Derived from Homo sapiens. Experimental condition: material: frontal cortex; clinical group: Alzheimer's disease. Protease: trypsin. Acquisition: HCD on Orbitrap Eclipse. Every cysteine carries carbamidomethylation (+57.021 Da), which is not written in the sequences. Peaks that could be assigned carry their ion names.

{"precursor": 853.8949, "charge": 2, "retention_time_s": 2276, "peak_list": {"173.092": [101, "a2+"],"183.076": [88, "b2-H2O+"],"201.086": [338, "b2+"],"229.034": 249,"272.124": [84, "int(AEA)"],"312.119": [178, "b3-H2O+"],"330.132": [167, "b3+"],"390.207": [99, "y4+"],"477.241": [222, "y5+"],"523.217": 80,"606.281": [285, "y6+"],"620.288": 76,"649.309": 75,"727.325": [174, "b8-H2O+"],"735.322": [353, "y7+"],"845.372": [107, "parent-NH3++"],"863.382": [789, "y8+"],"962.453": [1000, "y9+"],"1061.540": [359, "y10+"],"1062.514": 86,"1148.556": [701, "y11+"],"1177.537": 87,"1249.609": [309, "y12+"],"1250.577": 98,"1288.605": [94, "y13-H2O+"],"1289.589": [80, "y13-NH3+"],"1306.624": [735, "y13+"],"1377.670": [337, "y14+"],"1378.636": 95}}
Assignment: EAEAGTSVVQEESSAGR (0.99)
Modified residues: none
Calculated monoisotopic mass: 1705.7755 Da
Share of listed intensity explained: 89%
Source protein: PHD finger protein 24 (PHF24, Q9UPV7)
Residues: 60-76
Protein's organism: Homo sapiens
Stretches of unproven order: E1-A2, S14-R17